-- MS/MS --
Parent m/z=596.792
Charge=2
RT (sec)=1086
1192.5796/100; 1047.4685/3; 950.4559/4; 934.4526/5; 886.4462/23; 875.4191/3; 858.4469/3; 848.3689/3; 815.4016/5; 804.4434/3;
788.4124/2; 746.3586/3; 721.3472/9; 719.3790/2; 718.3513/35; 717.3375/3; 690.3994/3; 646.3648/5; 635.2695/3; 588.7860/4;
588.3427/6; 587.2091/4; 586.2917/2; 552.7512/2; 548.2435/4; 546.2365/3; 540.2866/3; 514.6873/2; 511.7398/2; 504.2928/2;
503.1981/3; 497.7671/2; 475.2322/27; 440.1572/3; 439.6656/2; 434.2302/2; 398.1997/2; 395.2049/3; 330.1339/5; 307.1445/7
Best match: AVFERDPAC[+57.0215]K - confident
Mods: carbamidomethylation on C9
Chemical formula: C51H81N15O16S
Calculated mass: 1191.5706 Da
Bonds covered: 6 of 9
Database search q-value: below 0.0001
From protein: Serine acetyltransferase (CCNA_02734, A0A0H3CBB9)
Residues: 105-114
Species: Caulobacter vibrioides
Residues whose order the peaks leave open: A1-V2, R5-D6, C9-K10
Ion assignments: y2 (307.14), y4 (475.23), y8++ (511.74), int(FERD) (548.24), y9-NH3++ (552.75), b5-NH3 (586.29), b6 (718.35), y6 (746.36), b7 (815.40), a8 (858.45), y7 (875.42), b8 (886.45), precursor (1192.58)

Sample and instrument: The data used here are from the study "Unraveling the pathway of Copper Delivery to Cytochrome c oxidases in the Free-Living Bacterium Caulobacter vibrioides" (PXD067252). Organism(s): Caulobacter vibrioides NA1000. The sample: strain: NA1000; material: whole cells. The enzyme used for digestion was trypsin. The data come from timsTOF Pro.